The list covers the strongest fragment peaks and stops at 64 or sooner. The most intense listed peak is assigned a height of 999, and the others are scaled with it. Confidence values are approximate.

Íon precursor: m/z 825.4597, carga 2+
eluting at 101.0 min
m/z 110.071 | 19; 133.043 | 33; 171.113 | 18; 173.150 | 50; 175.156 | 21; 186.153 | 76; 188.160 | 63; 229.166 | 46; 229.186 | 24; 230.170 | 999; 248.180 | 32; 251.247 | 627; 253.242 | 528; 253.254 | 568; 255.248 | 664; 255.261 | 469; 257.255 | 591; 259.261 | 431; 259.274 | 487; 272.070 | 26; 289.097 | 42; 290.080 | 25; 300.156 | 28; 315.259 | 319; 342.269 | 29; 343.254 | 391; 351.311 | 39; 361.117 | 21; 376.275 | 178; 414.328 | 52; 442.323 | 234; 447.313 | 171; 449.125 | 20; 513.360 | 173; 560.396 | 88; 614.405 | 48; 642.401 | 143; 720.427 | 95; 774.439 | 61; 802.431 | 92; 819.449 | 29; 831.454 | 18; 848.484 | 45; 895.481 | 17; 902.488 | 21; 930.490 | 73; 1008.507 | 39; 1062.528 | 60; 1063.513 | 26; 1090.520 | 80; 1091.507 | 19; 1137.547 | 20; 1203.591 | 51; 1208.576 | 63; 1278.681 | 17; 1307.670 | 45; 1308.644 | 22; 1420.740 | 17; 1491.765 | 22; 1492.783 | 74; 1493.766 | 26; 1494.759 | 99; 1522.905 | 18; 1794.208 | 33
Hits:
1. (tmt)-IVAEC(cam)QC(cam)LAK(tmt) (prob. 99%)
Modified residues: a TMT 6/10/11-plex tag on the N-terminus, carbamidomethylation on C5, carbamidomethylation on C7 and a TMT 6/10/11-plex tag on K10; Precursor mass error: +0.1 ppm; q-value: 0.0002; Protein: Uncharacterized protein (MGAL_10B092203B, A0A8B6FEC8); Position in protein: 1537-1546; Precursor neutral mass: 1648.905 Da
Labelled peaks:
m/z 110.071 | 19 (?); 133.043 | 33 (imm C(cam)); 171.113 | 18 (?); 173.150 | 50 (?); 175.156 | 21 (?); 186.153 | 76 (?); 188.160 | 63 (?); 229.166 | 46 (?); 229.186 | 24 (?); 230.170 | 999 (intact tag); 248.180 | 32 (?); 251.247 | 627 (?); 253.242 | 528 (?); 253.254 | 568 (?); 255.248 | 664 (?); 255.261 | 469 (?); 257.255 | 591 (?); 259.261 | 431 (?); 259.274 | 487 (?); 272.070 | 26 (?); 289.097 | 42 (?); 290.080 | 25 (?); 300.156 | 28 (int(VAE)); 315.259 | 319 (a1); 342.269 | 29 (?); 343.254 | 391 (b1); 351.311 | 39 (?); 361.117 | 21 (int(AEC(cam))); 376.275 | 178 (y1); 414.328 | 52 (a2); 442.323 | 234 (b2); 447.313 | 171 (y2); 449.125 | 20 (int(C(cam)QC(cam))); 513.360 | 173 (b3); 560.396 | 88 (y3); 614.405 | 48 (a4); 642.401 | 143 (b4); 720.427 | 95 (y4); 774.439 | 61 (a5); 802.431 | 92 (b5); 819.449 | 29 (?); 831.454 | 18 (y5-NH3); 848.484 | 45 (y5); 895.481 | 17 (?); 902.488 | 21 (?); 930.490 | 73 (b6); 1008.507 | 39 (y6); 1062.528 | 60 (a7); 1063.513 | 26 (?); 1090.520 | 80 (b7); 1091.507 | 19 (?); 1137.547 | 20 (y7); 1203.591 | 51 (b8); 1208.576 | 63 (?); 1278.681 | 17 (?); 1307.670 | 45 (y9); 1308.644 | 22 (?); 1420.740 | 17 (?); 1491.765 | 22 (?); 1492.783 | 74 (?); 1493.766 | 26 (?); 1494.759 | 99 (?); 1522.905 | 18 (?); 1794.208 | 33 (?)

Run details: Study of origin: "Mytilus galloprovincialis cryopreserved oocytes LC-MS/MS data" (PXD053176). Biological source: Mytilus galloprovincialis. Digest: trypsin. The peptides were measured on LTQ Orbitrap Elite.